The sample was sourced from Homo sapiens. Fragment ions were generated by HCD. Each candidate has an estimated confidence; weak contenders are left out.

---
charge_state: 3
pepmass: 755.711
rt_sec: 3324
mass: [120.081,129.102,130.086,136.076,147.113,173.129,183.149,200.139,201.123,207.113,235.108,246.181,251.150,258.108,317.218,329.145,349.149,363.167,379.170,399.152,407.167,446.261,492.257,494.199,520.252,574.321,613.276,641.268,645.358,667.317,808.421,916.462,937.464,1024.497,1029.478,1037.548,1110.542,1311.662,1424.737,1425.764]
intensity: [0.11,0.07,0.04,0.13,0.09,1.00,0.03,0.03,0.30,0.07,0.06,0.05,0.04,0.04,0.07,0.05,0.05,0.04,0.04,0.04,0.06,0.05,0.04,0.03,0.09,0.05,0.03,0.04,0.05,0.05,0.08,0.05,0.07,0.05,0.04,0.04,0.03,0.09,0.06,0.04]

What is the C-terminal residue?
Lysine, i.e. K.

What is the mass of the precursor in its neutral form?
Neutral mass = 3 × (m/z − 1.00728) = 2264.111 Da.

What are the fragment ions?
120.081: immonium F; 129.102: y1-H2O; 130.086: y1-NH3; 136.076: immonium Y; 147.113: y1; 173.129: a2; 201.123: b2; 207.113: internal-FS-CO; 235.108: internal-FS; 246.181: y2; 251.150: internal-HL; 258.108: internal-QE; 317.218: y3; 329.145: internal-AQE; 363.167: internal-YAQ; 407.167: internal-PDGH; 446.261: y4; 520.252: internal-PDGHL; 574.321: y5; 645.358: y6; 667.317: internal-PDGHLF; 808.421: y7; 937.464: y8; 1024.497: y18-NH3++; 1311.662: y11; 1424.737: y12

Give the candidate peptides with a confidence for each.
TVFSPDGHLFQVEYAQEAVK
ID confidence: firm
Also possible: -

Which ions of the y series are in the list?
y1, y2, y3, y4, y5, y6, y7, y8, y11 and y12.